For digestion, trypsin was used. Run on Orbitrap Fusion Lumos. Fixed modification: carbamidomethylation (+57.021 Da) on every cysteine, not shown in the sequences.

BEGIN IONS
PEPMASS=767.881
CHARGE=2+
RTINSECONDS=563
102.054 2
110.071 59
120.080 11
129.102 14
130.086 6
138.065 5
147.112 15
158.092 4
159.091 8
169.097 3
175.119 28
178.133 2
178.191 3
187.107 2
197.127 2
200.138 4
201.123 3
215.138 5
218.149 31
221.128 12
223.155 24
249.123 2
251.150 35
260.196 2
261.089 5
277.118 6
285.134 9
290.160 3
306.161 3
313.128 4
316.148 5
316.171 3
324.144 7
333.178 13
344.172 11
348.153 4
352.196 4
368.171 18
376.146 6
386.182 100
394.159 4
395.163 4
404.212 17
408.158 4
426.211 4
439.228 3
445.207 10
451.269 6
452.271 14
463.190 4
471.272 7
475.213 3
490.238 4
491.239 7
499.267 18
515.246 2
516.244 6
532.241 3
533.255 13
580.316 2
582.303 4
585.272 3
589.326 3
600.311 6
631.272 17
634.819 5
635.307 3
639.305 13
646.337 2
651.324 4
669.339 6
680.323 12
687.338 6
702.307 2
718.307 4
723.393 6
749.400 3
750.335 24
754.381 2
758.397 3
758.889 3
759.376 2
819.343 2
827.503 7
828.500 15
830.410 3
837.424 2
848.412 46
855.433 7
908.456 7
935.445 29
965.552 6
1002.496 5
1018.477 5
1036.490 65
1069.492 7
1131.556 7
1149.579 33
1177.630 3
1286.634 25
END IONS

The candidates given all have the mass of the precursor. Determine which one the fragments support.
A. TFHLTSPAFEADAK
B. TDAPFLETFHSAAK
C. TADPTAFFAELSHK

A fits best.

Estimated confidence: secure, 99%
Matched peaks:
147.11 y1
218.15 y2
333.18 y3
404.21 y4
533.26 y5
680.32 y6
848.41 y8
935.45 y9
1036.49 y10
1149.58 y11
1286.63 y12
249.12 b2
386.18 b3
499.27 b4
600.31 b5
687.34 b6
855.43 b8
1002.50 b9
129.10 y1-H2O
130.09 y1-NH3
200.14 y2-H2O
201.12 y2-NH3
316.15 y3-NH3
515.25 y5-H2O
1018.48 y10-H2O
634.82 y12-H2O²⁺
635.31 y12-NH3²⁺
368.17 b3-H2O
582.30 b5-H2O
669.34 b6-H2O
837.42 b8-H2O
221.13 a2
471.27 a4
169.10 internal-PA
197.13 internal-LT-H2O
215.14 internal-LT
223.16 internal-HL-CO
251.15 internal-HL
277.12 internal-FE
285.13 internal-FH
348.15 internal-AFE
352.20 internal-HLT
439.23 internal-HLTS
445.21 internal-PAFE
516.24 internal-PAFEA
631.27 internal-PAFEAD
102.05 Imm-E
110.07 Imm-H
120.08 Imm-F